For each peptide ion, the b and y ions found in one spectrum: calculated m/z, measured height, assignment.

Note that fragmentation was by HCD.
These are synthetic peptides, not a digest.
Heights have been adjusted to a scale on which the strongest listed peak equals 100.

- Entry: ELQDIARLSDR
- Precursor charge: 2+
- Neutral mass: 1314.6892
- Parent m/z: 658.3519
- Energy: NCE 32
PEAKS
1) add_peak(1141.585, 38) <b10+>
2) add_peak(1073.570, 1) <y9+>
3) add_peak(1026.558, 2) <b9+>
4) add_peak(945.511, 1) <y8+>
5) add_peak(939.526, 1) <b8+>
6) add_peak(830.484, 1) <y7+>
7) add_peak(826.442, 4) <b7+>
8) add_peak(717.400, 1) <y6+>
9) add_peak(670.341, 1) <b6+>
10) add_peak(646.363, 1) <y5+>
11) add_peak(599.304, 2) <b5+>
12) add_peak(593.831, 35) <y10++>
13) add_peak(537.289, 7) <y9++>
14) add_peak(490.262, 12) <y4+>
15) add_peak(486.219, 7) <b4+>
16) add_peak(473.259, 8) <y8++>
17) add_peak(470.267, 1) <b8++>
18) add_peak(415.746, 100) <y7++>
19) add_peak(377.178, 7) <y3+>
20) add_peak(371.193, 2) <b3+>
21) add_peak(359.204, 3) <y6++>
22) add_peak(323.685, 1) <y5++>
23) add_peak(290.146, 5) <y2+>
24) add_peak(243.134, 5) <b2+>
25) add_peak(175.119, 100) <y1+>
$$$$

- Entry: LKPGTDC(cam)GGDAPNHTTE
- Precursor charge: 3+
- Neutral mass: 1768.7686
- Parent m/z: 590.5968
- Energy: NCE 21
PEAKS
1) add_peak(1072.473, 6) <b11+>
2) add_peak(1001.436, 7) <b10+>
3) add_peak(998.417, 2) <y10+>
4) add_peak(941.396, 2) <y9+>
5) add_peak(886.409, 2) <b9+>
6) add_peak(884.374, 3) <y8+>
7) add_peak(829.387, 2) <b8+>
8) add_peak(828.850, 2) <y16++>
9) add_peak(811.865, 14) <b16++>
10) add_peak(772.366, 1) <b7+>
11) add_peak(769.348, 8) <y7+>
12) add_peak(764.802, 100) <y15++>
13) add_peak(710.817, 2) <b14++>
14) add_peak(698.310, 42) <y6+>
15) add_peak(687.765, 1) <y13++>
16) add_peak(612.335, 2) <b6+>
17) add_peak(601.258, 2) <y5+>
18) add_peak(585.266, 13) <b12++>
19) add_peak(579.728, 3) <y11++>
20) add_peak(536.740, 11) <b11++>
21) add_peak(501.221, 13) <b10++>
22) add_peak(499.712, 2) <y10++>
23) add_peak(487.215, 1) <y4+>
24) add_peak(471.202, 1) <y9++>
25) add_peak(442.691, 3) <y8++>
26) add_peak(415.197, 1) <b8++>
27) add_peak(385.177, 9) <y7++>
28) add_peak(350.156, 7) <y3+>
29) add_peak(349.659, 19) <y6++>
30) add_peak(249.108, 4) <y2+>
31) add_peak(242.186, 32) <b2+>
32) add_peak(148.060, 10) <y1+>
$$$$

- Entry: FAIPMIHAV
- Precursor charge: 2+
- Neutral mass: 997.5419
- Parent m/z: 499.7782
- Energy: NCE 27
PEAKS
1) add_peak(851.481, 3) <y8+>
2) add_peak(810.433, 1) <b7+>
3) add_peak(780.444, 10) <y7+>
4) add_peak(667.360, 100) <y6+>
5) add_peak(570.307, 3) <y5+>
6) add_peak(560.290, 1) <b5+>
7) add_peak(441.239, 1) <b8++>
8) add_peak(439.266, 4) <y4+>
9) add_peak(429.250, 1) <b4+>
10) add_peak(405.720, 1) <b7++>
11) add_peak(390.725, 11) <y7++>
12) add_peak(334.183, 24) <y6++>
13) add_peak(332.197, 10) <b3+>
14) add_peak(326.182, 14) <y3+>
15) add_peak(219.113, 59) <b2+>
16) add_peak(189.123, 1) <y2+>
17) add_peak(118.086, 1) <y1+>
$$$$

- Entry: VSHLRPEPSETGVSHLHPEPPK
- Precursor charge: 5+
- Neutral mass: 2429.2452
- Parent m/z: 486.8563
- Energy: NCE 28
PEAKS
1) add_peak(819.447, 6) <b7+>
2) add_peak(807.405, 12) <b15++>
3) add_peak(806.410, 8) <y15++>
4) add_peak(704.373, 13) <y6+>
5) add_peak(697.352, 12) <b19+++>
6) add_peak(649.846, 19) <y12++>
7) add_peak(645.826, 52) <b12++>
8) add_peak(621.987, 24) <b17+++>
9) add_peak(617.315, 22) <b11++>
10) add_peak(613.307, 10) <y17+++>
11) add_peak(599.322, 48) <y11++>
12) add_peak(593.352, 8) <b5+>
13) add_peak(566.791, 46) <b10++>
14) add_peak(538.606, 14) <b15+++>
15) add_peak(537.942, 7) <y15+++>
16) add_peak(521.277, 100) <y9++>
17) add_peak(502.270, 33) <b9++>
18) add_peak(477.761, 30) <y8++>
19) add_peak(470.261, 5) <y4+>
20) add_peak(458.754, 9) <b8++>
21) add_peak(433.567, 16) <y12+++>
22) add_peak(430.886, 4) <b12+++>
23) add_peak(411.879, 11) <b11+++>
24) add_peak(410.227, 15) <b7++>
25) add_peak(409.232, 6) <y7++>
26) add_peak(399.884, 11) <y11+++>
27) add_peak(347.854, 18) <y9+++>
28) add_peak(341.218, 100) <y3+>
29) add_peak(324.167, 17) <b3+>
30) add_peak(297.180, 4) <b5++>
31) add_peak(284.160, 95) <y5++>
32) add_peak(244.166, 18) <y2+>
33) add_peak(187.108, 11) <b2+>
34) add_peak(171.113, 9) <y3++>
35) add_peak(147.113, 23) <y1+>
$$$$

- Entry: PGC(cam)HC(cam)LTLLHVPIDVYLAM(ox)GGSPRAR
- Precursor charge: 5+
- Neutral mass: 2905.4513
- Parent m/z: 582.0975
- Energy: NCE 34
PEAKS
1) add_peak(1288.629, 13) <b11+>
2) add_peak(1189.561, 10) <b10+>
3) add_peak(1052.502, 23) <b9+>
4) add_peak(939.418, 15) <b8+>
5) add_peak(938.466, 8) <b16++>
6) add_peak(856.934, 21) <b15++>
7) add_peak(809.922, 23) <y15++>
8) add_peak(807.400, 63) <b14++>
9) add_peak(761.396, 12) <y14++>
10) add_peak(749.887, 8) <b13++>
11) add_peak(704.854, 29) <y13++>
12) add_peak(700.385, 6) <y7+>
13) add_peak(693.344, 7) <b12++>
14) add_peak(647.340, 18) <y12++>
15) add_peak(644.818, 42) <b11++>
16) add_peak(612.202, 4) <b5+>
17) add_peak(597.806, 44) <y11++>
18) add_peak(595.284, 66) <b10++>
19) add_peak(573.307, 9) <y16+++>
20) add_peak(540.284, 15) <y15+++>
21) add_peak(538.602, 13) <b14+++>
22) add_peak(526.754, 9) <b9++>
23) add_peak(516.274, 79) <y10++>
24) add_peak(499.310, 4) <y4+>
25) add_peak(470.212, 9) <b8++>
26) add_peak(459.732, 100) <y9++>
27) add_peak(452.171, 4) <b4+>
28) add_peak(424.214, 28) <y8++>
29) add_peak(413.670, 5) <b7++>
30) add_peak(397.192, 8) <b10+++>
31) add_peak(350.696, 21) <y7++>
32) add_peak(344.519, 4) <y10+++>
33) add_peak(322.185, 5) <y6++>
34) add_peak(315.112, 3) <b3+>
35) add_peak(306.824, 5) <y9+++>
36) add_peak(306.604, 2) <b5++>
37) add_peak(283.145, 4) <y8+++>
38) add_peak(250.159, 3) <y4++>
39) add_peak(246.156, 3) <y2+>
40) add_peak(175.119, 20) <y1+>
41) add_peak(155.081, 11) <b2+>
$$$$

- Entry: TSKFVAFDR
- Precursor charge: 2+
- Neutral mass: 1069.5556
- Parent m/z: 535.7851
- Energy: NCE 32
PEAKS
1) add_peak(969.515, 2) <y8+>
2) add_peak(896.451, 1) <b8+>
3) add_peak(882.483, 14) <y7+>
4) add_peak(781.424, 1) <b7+>
5) add_peak(754.388, 100) <y6+>
6) add_peak(634.356, 1) <b6+>
7) add_peak(607.320, 67) <y5+>
8) add_peak(563.319, 5) <b5+>
9) add_peak(508.251, 44) <y4+>
10) add_peak(485.261, 11) <y8++>
11) add_peak(464.250, 19) <b4+>
12) add_peak(441.745, 34) <y7++>
13) add_peak(437.214, 10) <y3+>
14) add_peak(377.698, 1) <y6++>
15) add_peak(317.182, 9) <b3+>
16) add_peak(304.164, 1) <y5++>
17) add_peak(290.146, 3) <y2+>
18) add_peak(189.087, 7) <b2+>
19) add_peak(175.119, 22) <y1+>
$$$$

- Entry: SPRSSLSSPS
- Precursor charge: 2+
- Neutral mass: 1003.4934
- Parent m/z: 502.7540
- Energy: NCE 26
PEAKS
1) add_peak(820.416, 1) <y8+>
2) add_peak(802.405, 100) <b8+>
3) add_peak(715.373, 20) <b7+>
4) add_peak(664.315, 1) <y7+>
5) add_peak(628.341, 13) <b6+>
6) add_peak(515.257, 2) <b5+>
7) add_peak(459.238, 1) <y9++>
8) add_peak(450.233, 5) <b9++>
9) add_peak(428.225, 1) <b4+>
10) add_peak(401.706, 2) <b8++>
11) add_peak(377.167, 1) <y4+>
12) add_peak(358.190, 1) <b7++>
13) add_peak(341.193, 1) <b3+>
14) add_peak(314.674, 1) <b6++>
15) add_peak(290.135, 14) <y3+>
16) add_peak(203.103, 99) <y2+>
17) add_peak(185.092, 7) <b2+>
18) add_peak(106.050, 1) <y1+>
$$$$

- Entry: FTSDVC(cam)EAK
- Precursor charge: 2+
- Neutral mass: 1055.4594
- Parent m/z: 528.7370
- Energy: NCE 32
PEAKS
1) add_peak(909.398, 31) <y8+>
2) add_peak(808.351, 100) <y7+>
3) add_peak(721.319, 16) <y6+>
4) add_peak(606.292, 23) <y5+>
5) add_peak(550.251, 1) <b5+>
6) add_peak(507.223, 21) <y4+>
7) add_peak(455.203, 3) <y8++>
8) add_peak(451.182, 3) <b4+>
9) add_peak(404.679, 2) <y7++>
10) add_peak(347.193, 6) <y3+>
11) add_peak(249.123, 37) <b2+>
12) add_peak(218.150, 12) <y2+>
13) add_peak(147.113, 9) <y1+>
$$$$